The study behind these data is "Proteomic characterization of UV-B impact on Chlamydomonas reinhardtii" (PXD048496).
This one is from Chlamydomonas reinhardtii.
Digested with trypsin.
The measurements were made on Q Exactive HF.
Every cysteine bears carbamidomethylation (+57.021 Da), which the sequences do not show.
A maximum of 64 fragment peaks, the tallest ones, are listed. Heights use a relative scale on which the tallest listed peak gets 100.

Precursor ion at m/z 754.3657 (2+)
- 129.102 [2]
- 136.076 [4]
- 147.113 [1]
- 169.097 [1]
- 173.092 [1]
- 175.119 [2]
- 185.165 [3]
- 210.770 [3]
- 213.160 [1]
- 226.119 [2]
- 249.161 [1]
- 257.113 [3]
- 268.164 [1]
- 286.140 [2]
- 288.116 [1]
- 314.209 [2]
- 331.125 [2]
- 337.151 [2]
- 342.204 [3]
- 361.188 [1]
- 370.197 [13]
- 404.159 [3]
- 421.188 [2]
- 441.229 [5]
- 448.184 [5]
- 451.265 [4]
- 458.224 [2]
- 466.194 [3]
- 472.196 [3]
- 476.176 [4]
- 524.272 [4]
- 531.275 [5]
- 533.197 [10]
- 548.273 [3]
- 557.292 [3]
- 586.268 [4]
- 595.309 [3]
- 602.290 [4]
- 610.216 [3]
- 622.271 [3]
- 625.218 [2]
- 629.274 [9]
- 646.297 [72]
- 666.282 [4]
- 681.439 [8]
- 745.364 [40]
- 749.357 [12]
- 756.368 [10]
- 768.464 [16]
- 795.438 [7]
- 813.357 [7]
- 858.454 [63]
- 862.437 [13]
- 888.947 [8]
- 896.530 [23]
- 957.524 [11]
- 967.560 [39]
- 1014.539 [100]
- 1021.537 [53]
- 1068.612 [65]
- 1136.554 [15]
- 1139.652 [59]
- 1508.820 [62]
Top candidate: ESGGYGVIVPQMRD [0.99]
Formula: C64H102N18O22S
Explained intensity: 41%
Cleavages seen: 7 of 13
Source protein: Sigma 54 modulation/S30EA ribosomal protein C-terminal domain-containing protein (CHLRE_05g237450v5, A0A2K3DSW0)
Measured neutral mass: 1506.717 Da
Annotation: 421.19 = y3; 646.30 = y5; 745.36 = y6; 858.45 = y7; 957.52 = y8; 1014.54 = y9; 331.13 = b4; 862.44 = b9; 404.16 = y3-NH3; 629.27 = y5-NH3; 476.18 = b5-H2O; 533.20 = b6-H2O; 185.17 = internal VI-CO; 213.16 = internal VI; 226.12 = internal PQ; 136.08 = imm Y